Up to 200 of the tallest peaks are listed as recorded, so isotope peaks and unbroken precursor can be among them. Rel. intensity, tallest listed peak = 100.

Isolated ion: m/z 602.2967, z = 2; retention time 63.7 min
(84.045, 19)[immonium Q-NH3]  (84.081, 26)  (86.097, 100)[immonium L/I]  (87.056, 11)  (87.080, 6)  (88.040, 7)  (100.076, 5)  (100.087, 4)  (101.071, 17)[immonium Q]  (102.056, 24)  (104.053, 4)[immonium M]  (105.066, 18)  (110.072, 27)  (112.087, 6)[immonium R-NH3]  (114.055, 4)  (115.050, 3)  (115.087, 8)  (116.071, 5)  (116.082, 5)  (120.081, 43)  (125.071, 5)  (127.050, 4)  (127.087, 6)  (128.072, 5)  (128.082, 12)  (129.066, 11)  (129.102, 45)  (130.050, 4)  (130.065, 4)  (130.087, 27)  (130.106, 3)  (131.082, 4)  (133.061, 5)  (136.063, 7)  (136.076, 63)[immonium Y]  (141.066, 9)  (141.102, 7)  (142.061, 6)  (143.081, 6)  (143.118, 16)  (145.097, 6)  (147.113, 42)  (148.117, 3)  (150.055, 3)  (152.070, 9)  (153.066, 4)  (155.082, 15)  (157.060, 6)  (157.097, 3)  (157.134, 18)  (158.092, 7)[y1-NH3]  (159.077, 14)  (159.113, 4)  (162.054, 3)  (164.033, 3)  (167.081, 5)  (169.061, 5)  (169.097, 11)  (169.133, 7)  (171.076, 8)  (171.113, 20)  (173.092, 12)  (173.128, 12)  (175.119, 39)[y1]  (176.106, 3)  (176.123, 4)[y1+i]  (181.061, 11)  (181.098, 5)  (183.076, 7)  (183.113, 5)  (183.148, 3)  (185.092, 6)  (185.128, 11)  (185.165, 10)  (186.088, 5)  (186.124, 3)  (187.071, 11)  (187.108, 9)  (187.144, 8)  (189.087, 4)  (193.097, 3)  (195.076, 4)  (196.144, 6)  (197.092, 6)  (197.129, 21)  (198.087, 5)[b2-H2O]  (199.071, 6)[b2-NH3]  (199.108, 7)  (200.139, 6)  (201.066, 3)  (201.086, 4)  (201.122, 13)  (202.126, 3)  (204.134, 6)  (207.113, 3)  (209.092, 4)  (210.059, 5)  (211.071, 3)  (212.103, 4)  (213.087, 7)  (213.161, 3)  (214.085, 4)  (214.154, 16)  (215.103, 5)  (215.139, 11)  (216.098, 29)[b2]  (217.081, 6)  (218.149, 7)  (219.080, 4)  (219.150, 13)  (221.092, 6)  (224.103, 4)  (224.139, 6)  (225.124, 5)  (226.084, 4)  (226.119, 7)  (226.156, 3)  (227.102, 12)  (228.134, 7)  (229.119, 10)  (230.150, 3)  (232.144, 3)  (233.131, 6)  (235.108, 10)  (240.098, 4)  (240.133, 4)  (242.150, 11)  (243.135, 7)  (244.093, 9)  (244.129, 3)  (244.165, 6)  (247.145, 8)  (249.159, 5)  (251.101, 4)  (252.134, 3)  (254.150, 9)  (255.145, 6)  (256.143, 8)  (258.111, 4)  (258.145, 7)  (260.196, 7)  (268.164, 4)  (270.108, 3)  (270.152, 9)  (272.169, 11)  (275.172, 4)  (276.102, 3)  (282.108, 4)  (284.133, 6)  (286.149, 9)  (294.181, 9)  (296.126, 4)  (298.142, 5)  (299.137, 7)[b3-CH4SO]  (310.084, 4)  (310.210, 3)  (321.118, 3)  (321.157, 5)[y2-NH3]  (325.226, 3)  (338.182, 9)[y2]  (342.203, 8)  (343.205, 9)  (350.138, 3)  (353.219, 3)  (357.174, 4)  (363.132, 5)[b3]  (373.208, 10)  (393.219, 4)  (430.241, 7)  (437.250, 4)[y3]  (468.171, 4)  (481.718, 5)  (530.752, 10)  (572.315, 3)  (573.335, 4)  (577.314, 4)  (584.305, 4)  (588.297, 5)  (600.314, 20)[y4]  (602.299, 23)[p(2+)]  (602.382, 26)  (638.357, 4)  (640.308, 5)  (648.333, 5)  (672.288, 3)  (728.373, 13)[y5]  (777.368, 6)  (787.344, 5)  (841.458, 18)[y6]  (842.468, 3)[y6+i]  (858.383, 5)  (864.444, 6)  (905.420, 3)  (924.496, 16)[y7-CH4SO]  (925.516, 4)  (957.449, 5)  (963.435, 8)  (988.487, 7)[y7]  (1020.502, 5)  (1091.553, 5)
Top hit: SQM(+15.99)LQYVYR [confident, 99%]
Modifications: oxidation on M3 | Formula: C53H82N14O16S | Calculated monoisotopic mass: 1202.5754 Da | Mass error: +2.9 ppm | Intensity explained: 24% | Residues whose order the peaks leave open: S1-Q2

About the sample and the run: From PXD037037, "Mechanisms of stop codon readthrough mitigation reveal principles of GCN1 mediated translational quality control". Organisms in this study: Caenorhabditis elegans and Homo sapiens. The proteins had been digested by trypsin. Fragmentation: HCD; instrument: Q Exactive HF.